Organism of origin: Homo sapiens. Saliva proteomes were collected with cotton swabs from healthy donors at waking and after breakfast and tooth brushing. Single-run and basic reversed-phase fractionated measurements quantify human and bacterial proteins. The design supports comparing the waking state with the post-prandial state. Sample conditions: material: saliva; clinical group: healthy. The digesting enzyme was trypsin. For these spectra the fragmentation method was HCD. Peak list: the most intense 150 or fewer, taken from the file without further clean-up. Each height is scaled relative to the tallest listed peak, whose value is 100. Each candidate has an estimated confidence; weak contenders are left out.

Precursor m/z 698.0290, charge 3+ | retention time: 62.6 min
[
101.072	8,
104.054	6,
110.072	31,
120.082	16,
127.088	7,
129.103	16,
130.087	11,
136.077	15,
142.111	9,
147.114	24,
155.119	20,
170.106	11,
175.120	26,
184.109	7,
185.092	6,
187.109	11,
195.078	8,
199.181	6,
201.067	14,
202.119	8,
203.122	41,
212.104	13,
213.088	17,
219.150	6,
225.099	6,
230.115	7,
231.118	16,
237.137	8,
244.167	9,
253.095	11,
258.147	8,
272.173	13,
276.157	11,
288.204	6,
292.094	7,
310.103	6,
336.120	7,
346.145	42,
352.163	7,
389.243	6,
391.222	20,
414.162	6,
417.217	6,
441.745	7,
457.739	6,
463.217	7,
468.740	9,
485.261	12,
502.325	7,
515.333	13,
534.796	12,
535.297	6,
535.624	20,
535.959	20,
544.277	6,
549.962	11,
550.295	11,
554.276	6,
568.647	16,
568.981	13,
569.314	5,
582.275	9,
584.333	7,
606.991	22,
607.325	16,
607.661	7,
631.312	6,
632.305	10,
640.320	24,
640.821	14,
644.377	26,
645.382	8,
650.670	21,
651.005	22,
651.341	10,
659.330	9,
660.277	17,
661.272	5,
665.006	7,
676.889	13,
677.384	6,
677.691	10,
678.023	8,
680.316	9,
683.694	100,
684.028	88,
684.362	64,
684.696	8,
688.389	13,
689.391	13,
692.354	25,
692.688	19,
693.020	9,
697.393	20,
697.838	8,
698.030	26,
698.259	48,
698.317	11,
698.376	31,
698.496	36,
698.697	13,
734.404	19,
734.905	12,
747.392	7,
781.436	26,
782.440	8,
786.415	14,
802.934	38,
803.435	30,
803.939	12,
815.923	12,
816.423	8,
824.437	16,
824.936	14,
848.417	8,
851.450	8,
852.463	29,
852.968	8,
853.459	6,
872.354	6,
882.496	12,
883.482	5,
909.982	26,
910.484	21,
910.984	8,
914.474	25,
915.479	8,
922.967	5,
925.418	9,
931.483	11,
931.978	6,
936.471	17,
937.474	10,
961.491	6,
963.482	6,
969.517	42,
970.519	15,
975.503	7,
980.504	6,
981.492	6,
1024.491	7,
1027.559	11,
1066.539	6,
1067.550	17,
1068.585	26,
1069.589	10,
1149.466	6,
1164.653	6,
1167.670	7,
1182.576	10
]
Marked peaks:
175.120  y(1)
288.204  y(2)
515.333  y(4)
644.377  y(5)
781.436  y(6)
391.222  y(6)++
441.745  y(7)++
969.517  y(8)
485.261  y(8)++
1068.585  y(9)
534.796  y(9)++
584.333  y(10)++
676.889  y(12)++
734.404  y(13)++
802.934  y(14)++
852.463  y(15)++
568.647  y(15)+++
909.982  y(16)++
606.991  y(16)+++
975.503  y(17)++
650.670  y(17)+++
925.418  b(8)
463.217  b(8)++
1024.491  b(9)
692.354  prec-NH3+++
698.030  prec+++
346.145  internal MDV
352.163  internal DVH
101.072  Imm-Q
104.054  Imm-M
110.072  Imm-H
535.297  y(9)++ isotope
568.981  y(15)+++ isotope
569.314  y(15)+++ 2nd isotope
607.325  y(16)+++ isotope
607.661  y(16)+++ 2nd isotope
645.382  y(5) isotope
651.005  y(17)+++ isotope
651.341  y(17)+++ 2nd isotope
692.688  prec-NH3+++ isotope
693.020  prec-NH3+++ 2nd isotope
734.905  y(13)++ isotope
782.440  y(6) isotope
803.435  y(14)++ isotope
803.939  y(14)++ 2nd isotope
852.968  y(15)++ isotope
910.484  y(16)++ isotope
910.984  y(16)++ 2nd isotope
970.519  y(8) isotope
1069.589  y(9) isotope
What it could be: {"[Carbamyl]-VMDVHDGKVVSTHEQVLR": "high, 99%"}
Elemental formula: C88H146N28O29S
Theoretical neutral mass: 2091.0531 Da
Precursor mass error: +5.8 ppm
Matched intensity: 38%
Bond coverage: 15 of 17
Protein: Keratin, type I cytoskeletal 14 (KRT14, P02533)
Location: 452-469
Species: Homo sapiens
Precursor neutral mass: 2091.065 Da